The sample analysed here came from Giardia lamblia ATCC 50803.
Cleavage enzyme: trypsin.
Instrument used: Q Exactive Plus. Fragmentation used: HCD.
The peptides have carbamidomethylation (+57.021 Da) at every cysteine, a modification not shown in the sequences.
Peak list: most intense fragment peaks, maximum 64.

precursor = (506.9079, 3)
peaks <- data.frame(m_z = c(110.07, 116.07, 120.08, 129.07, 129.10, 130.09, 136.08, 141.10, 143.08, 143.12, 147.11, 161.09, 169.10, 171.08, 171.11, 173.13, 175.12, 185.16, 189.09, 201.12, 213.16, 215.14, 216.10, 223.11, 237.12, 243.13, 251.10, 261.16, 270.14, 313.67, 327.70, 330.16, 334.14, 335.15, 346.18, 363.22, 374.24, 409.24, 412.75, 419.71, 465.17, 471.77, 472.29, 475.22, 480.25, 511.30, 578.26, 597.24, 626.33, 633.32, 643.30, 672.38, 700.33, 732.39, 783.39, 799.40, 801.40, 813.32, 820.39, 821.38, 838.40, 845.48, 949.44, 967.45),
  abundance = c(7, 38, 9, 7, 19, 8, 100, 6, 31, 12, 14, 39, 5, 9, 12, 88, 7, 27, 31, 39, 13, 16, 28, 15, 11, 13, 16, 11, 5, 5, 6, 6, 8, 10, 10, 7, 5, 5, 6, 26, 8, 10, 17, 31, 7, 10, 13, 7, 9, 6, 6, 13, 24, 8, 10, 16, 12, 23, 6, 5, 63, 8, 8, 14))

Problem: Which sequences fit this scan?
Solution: STYSIEPDDHINK [secure]

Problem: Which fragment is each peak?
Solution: {"y_1": 147.11, "y_2": 261.16, "y_3": 374.24, "y_4": 511.30, "y_5": 626.33, "y_5++": 313.67, "y_7": 838.40, "y_7++": 419.71, "y_8": 967.45, "b_2": 189.09, "y_1-H2O": 129.10, "y_1-NH3": 130.09, "y_7-H2O": 820.39, "y_7-NH3": 821.38, "y_8-H2O": 949.44, "y_8-H2O++": 475.22, "b_2-H2O": 171.08, "b_3-H2O": 334.14, "a_2": 161.09, "internal SIE": 330.16, "internal PDDH": 465.17, "internal PDDHI": 578.26, "imm H": 110.07, "imm Y": 136.08}
Likely also present: TNVGYFGEK (2+, m/z 507.75): b_2 216.10, y_4 480.25, y_5 643.30, y_6 700.33, y_7 799.40